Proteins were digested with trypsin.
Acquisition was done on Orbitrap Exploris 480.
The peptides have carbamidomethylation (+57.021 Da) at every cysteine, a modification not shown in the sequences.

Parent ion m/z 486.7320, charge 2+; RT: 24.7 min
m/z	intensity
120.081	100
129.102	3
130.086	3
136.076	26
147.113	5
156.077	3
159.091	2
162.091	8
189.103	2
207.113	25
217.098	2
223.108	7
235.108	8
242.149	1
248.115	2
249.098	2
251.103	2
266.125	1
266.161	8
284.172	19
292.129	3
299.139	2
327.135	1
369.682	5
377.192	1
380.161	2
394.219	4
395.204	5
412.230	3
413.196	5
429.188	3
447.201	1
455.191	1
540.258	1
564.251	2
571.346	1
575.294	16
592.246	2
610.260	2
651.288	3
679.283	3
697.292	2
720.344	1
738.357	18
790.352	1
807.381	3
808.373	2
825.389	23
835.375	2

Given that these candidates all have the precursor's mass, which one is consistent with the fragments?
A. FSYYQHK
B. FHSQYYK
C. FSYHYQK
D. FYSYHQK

A fits best. Looking at matched b and y ions, we get 9 for A, 3 for B, 7 for C and 5 for D.

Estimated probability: 99%
Peaks accounted for: 120.081 (F immonium) | 129.102 (y1-H2O) | 130.086 (y1-NH3) | 136.076 (Y immonium) | 147.113 (y1) | 207.113 (a2) | 217.098 (b2-H2O) | 223.108 (int. SY-CO) | 235.108 (b2) | 251.103 (int. SY) | 266.125 (int. QH) | 266.161 (y2-H2O) | 284.172 (y2) | 292.129 (int. YQ) | 299.139 (int. YY-CO) | 327.135 (int. YY) | 369.682 (y5(2+)) | 380.161 (b3-H2O) | 394.219 (y3-H2O) | 395.204 (y3-NH3) | 412.230 (y3) | 413.196 (y6(2+)) | 429.188 (int. YQH) | 455.191 (int. YYQ) | 575.294 (y4) | 738.357 (y5) | 807.381 (y6-H2O) | 825.389 (y6)